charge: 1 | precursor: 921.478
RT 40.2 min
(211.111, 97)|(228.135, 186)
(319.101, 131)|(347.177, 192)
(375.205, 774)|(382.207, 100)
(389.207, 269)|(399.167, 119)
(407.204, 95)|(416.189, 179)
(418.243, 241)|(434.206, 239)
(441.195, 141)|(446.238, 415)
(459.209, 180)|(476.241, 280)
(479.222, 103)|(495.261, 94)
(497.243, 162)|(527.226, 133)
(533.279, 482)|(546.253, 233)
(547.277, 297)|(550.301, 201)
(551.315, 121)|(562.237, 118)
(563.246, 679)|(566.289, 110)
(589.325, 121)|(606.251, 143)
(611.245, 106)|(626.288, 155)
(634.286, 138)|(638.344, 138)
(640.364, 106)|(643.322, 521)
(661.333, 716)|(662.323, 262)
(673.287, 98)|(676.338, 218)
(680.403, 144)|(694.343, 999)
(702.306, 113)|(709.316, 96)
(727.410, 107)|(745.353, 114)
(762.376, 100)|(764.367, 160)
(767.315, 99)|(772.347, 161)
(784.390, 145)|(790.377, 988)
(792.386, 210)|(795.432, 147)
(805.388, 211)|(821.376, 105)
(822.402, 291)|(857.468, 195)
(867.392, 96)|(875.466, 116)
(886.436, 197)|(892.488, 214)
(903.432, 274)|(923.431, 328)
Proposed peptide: VQFASQEL [65%]; else VQFASQEI [30%]
I/L variants: identical fragment masses.
Measured neutral mass: 920.471 Da
Annotated peaks (first sequence):
389.21 y3
476.24 y4
547.28 y5
694.34 y6
822.40 y7
228.14 b2
375.21 b3
446.24 b4
533.28 b5
661.33 b6
790.38 b7
459.21 y4-NH3
676.34 y6-H2O
643.32 b6-H2O
418.24 a4
762.38 a7
347.18 int(QFA)
434.21 int(QFAS)

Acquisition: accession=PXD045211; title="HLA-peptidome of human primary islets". This one is from Homo sapiens. Conditions of this sample: material: pancreatic islets; clinical group: non-diabetic donor; treatment: none (untreated); extract: HLA class I-bound peptides (W6/32 immunoprecipitation). The peptides were analyzed without enzymatic digestion. The measurements were made on timsTOF SCP.